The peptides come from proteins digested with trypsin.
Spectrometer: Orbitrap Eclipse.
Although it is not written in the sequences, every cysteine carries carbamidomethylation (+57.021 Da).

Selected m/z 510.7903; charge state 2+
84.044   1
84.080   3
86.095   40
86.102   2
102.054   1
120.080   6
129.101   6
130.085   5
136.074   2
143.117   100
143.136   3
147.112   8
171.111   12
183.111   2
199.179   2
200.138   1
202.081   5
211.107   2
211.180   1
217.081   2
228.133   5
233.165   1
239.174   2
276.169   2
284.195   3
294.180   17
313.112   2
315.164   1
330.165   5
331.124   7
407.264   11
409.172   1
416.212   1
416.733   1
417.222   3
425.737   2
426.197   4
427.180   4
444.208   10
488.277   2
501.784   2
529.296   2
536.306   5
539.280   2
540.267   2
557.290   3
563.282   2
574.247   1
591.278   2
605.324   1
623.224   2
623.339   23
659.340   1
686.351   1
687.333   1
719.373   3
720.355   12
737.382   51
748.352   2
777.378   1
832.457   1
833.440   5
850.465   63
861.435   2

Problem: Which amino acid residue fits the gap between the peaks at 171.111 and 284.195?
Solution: The gap is 113.084, which matches leucine or isoleucine (L/I), residue mass 113.084.

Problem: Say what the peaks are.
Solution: 84.044 -> E-H2O immonium, 84.080 -> K-NH3 immonium, 86.095 -> L/I immonium, 102.054 -> E immonium, 120.080 -> F immonium, 129.101 -> y1-H2O, 130.085 -> y1-NH3, 143.117 -> a2, 147.112 -> y1, 171.111 -> b2, 200.138 -> internal LN-CO, 202.081 -> internal NS, 217.081 -> internal SE, 228.133 -> internal LN, 276.169 -> y2-H2O, 284.195 -> b3, 294.180 -> y2, 313.112 -> internal NSE-H2O, 315.164 -> internal LNS, 330.165 -> internal SEL, 331.124 -> internal NSE, 407.264 -> y3, 416.733 -> y7-H2O++, 417.222 -> y7-NH3++, 425.737 -> y7++, 444.208 -> internal LNSE, 501.784 -> precursor-H2O++, 536.306 -> y4, 605.324 -> y5-H2O, 623.339 -> y5, 719.373 -> y6-H2O, 720.355 -> y6-NH3, 737.382 -> y6, 832.457 -> y7-H2O, 833.440 -> y7-NH3, 850.465 -> y7

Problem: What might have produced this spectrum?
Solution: GILNSELFK [high]

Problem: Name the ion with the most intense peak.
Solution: Peak at m/z 143.117, assigned a2: the first 2 residues (GI), charge 1+, minus CO.

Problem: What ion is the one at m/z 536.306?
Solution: mz=536.306; ion=y4; description=the last 4 residues (ELFK), charge 1+

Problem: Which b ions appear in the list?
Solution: b2 and b3.

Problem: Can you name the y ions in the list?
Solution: y1, y2, y3, y4, y5, y6 and y7.